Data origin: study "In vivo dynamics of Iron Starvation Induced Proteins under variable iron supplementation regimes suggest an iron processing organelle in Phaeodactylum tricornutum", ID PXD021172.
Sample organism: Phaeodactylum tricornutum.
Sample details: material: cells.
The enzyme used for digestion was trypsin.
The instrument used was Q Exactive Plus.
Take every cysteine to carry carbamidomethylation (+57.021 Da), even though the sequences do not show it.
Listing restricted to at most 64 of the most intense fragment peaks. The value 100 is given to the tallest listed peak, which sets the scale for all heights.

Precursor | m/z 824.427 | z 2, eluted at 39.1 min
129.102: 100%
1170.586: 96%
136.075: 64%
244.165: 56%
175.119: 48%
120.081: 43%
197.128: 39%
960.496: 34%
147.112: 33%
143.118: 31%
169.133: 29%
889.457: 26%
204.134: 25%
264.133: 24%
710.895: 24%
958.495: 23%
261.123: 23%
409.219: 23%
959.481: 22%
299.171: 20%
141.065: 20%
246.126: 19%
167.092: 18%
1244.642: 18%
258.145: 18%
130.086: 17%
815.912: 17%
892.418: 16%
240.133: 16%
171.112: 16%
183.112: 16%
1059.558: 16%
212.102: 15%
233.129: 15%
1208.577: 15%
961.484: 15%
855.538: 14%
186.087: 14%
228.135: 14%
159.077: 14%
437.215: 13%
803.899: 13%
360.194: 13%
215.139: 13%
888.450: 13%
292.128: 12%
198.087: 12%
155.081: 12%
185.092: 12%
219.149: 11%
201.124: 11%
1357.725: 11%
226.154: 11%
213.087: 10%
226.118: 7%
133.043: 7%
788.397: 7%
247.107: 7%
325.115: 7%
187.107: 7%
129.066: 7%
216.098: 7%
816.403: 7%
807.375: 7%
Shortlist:
- QYLGQVAGAEVAANTR (55%)
Observed mass: 1646.839 Da
Explained peaks:
  136.075 Imm-Y
  175.119 y1
  228.135 internal VAG
  264.133 a2
  292.128 b2
  299.171 internal LGQ
  815.912 prec-17^2
  888.450 b9
  959.481 y10
  1170.586 b12-17